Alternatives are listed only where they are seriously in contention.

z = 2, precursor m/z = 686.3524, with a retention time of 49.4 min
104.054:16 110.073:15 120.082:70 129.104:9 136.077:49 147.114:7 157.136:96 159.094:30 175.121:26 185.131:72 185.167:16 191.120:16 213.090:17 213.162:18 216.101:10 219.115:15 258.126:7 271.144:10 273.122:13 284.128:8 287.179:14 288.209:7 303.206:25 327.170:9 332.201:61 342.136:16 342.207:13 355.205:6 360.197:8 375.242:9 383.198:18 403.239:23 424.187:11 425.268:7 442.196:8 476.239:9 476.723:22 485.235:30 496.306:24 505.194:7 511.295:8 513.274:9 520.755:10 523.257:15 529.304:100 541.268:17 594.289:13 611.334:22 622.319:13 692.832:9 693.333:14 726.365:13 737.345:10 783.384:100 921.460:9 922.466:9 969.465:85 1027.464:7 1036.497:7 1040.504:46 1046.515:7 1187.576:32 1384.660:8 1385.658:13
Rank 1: AIFAWGDDAHLR (high)
Modified residues: none
Chemical formula: C63H90N18O17
Calculated mass: 1370.6731 Da
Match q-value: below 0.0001
Observed mass: 1370.690 Da
Stretches of unproven order: A1-I2
Fragment ions:
- y1, 175.121
- y2, 288.209
- y3, 425.268
- y4, 496.306
- y5, 611.334
- y6, 726.365
- y7, 783.384
- y8, 969.465
- y8++, 485.235
- y9, 1040.504
- y9++, 520.755
- y10, 1187.576
- y10++, 594.289
- b2, 185.131
- b3, 332.201
- b4, 403.239
- y8-NH3++, 476.723
- a2, 157.136
- a4, 375.242
- internal-FA-CO, 191.120
- internal-FA, 219.115
- internal-AW, 258.126
- imm H, 110.073
- imm F, 120.082
- imm W, 159.094
Probably co-isolated: AITNGVMPDEYYPNHDAIDFYHR (4+), giving y4 622.319, y5 737.345, y8 1036.497, y11 1384.660

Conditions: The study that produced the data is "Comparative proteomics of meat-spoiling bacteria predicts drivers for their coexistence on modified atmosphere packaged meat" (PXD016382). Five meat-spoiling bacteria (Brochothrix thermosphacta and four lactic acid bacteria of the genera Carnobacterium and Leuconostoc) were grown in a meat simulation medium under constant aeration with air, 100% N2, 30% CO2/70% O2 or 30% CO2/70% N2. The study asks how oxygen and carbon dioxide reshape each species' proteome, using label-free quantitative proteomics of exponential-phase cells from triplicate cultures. Recorded for this sample: material: bacterial cells; medium: meat simulation medium; time: exponential growth phase. Cleaved with trypsin. Fragmentation: HCD; instrument: Q Exactive HF-X.